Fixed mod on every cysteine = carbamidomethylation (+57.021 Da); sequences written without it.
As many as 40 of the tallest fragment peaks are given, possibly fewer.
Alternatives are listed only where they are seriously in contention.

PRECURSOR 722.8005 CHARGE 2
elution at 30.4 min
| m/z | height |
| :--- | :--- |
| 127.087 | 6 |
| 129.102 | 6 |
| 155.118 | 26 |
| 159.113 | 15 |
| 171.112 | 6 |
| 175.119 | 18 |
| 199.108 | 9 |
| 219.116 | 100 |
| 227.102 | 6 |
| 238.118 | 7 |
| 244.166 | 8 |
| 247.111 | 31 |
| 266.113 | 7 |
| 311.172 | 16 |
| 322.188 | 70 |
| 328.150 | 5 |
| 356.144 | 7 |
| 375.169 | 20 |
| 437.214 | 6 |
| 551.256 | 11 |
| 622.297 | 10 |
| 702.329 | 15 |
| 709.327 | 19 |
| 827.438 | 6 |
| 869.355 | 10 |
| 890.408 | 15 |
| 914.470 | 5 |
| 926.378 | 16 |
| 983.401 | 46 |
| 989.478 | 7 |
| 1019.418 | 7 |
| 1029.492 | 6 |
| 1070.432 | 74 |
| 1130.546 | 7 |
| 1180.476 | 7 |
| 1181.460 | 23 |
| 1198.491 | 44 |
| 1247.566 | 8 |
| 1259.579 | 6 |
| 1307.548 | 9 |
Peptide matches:
#1 M[Oxidation]VQSGGCSANDFR, very high
Monoisotopic mass: 1443.5871 Da | Precursor mass error: -0.5 ppm | Share of listed intensity explained: 72% | Backbone bonds with an ion: 11 of 12 | Observed mass: 1443.586 Da | Order not fixed by the main ion series: M1-V2
Assignments: y1 175.119 | y2 322.188 | y3 437.214 | y4 551.256 | y5 622.297 | y6 709.327 | y7 869.355 | y8 926.378 | y9 983.401 | y10 1070.432 | y11 1198.491 | b2 247.111 | b3 375.169 | y11-H2O 1180.476 | y11-NH3 1181.460 | b3-CH4SO 311.172 | a2 219.116

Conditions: Taxonomy: Homo sapiens. The sample: clinical group: histologically normal; time: adult; material: frontal cortex; extract: SDS-PAGE gel protein fractionation; method: gel fractionation, LTQ Orbitrap Elite; fraction: 05. Enzyme used for proteolysis: trypsin. Frag. method: HCD.